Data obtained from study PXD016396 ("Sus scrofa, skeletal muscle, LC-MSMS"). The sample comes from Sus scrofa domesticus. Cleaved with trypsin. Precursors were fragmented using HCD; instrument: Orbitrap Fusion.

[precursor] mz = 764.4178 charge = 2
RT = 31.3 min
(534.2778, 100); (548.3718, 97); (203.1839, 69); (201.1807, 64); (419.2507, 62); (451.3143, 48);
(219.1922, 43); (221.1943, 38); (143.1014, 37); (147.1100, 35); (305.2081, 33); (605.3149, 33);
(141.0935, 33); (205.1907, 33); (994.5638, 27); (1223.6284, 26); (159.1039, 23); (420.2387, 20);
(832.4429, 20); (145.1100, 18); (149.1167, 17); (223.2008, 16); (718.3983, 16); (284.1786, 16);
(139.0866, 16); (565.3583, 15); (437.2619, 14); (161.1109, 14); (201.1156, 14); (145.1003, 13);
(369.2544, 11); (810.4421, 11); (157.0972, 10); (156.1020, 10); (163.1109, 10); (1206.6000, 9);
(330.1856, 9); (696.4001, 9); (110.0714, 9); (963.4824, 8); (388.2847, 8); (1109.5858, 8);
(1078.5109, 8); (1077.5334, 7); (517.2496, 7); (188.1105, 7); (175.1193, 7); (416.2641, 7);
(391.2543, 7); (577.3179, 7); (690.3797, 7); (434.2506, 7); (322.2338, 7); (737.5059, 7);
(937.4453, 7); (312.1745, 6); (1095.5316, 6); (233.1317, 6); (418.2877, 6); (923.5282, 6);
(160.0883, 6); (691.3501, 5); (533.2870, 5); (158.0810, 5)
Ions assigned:
391.2543 → a1
419.2507 → b1
451.3143 → y1
517.2496 → b2-NH3
534.2778 → b2
565.3583 → y2
577.3179 → a3
605.3149 → b3
696.4001 → y3
718.3983 → b4
810.4421 → y4
832.4429 → b5
923.5282 → y5
963.4824 → b6
994.5638 → y6
1077.5334 → b7
1109.5858 → y7
Peptide call: [+304.2054]-NN[+0.9840]AINMNK[+304.2054]
Confidence: uncertain
Next best: [+304.2054]-NN[+0.9840]ALNMNK[+304.2054] [uncertain]
Neutral mass: 1526.821 Da